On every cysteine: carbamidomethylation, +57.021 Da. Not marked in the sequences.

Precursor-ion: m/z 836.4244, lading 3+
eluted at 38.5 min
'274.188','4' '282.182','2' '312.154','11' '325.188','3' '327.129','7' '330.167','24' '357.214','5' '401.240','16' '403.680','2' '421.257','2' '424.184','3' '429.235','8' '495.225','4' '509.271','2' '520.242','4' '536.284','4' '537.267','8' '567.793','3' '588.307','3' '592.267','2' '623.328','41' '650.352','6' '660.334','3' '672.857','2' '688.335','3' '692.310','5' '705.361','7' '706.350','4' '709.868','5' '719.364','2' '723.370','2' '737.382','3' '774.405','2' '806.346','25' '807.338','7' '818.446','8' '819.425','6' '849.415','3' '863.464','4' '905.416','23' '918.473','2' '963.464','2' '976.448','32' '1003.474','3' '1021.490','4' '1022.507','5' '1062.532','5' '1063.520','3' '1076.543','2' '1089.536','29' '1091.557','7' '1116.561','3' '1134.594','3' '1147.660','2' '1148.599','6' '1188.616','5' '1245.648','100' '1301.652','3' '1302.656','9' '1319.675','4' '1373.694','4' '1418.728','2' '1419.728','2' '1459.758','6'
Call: GSVIGSGSFGTALANVLAVNCEEVR (prob. 95%)
Modifications: only the fixed ones; Formula: C106H175N31O37S; Monoisotopic mass: 2506.2486 Da; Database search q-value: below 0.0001; Protein: Glycerol-3-phosphate dehydrogenase [NAD(P)+] (gpsA, Q1DCL2); Observed mass: 2506.251 Da; Residues the ladder does not order: G1-I4, G5-G10, T11-A12, C21-E23, V24-R25
Fragment assignments: y2 274.19; b4 357.21; y6 2+ 403.68; y5 692.31; y6 806.35; b10 849.42; y7 905.42; y8 976.45; b12-H2O 1003.47; b12 1021.49; y9 1089.54; b13-H2O 1116.56; b13 1134.59; y10 1188.62; b15-H2O 1301.65; y11 1302.66; b15 1319.68; y12 1373.69; b16 1418.73; b16 isotope 1419.73

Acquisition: Organism of origin: Myxococcus xanthus DK 1622. Experimental condition: strain: DK1622 background; material: cells. The proteins were cleaved with trypsin. The instrument in this experiment was Orbitrap Exploris 480; ions were fragmented by HCD.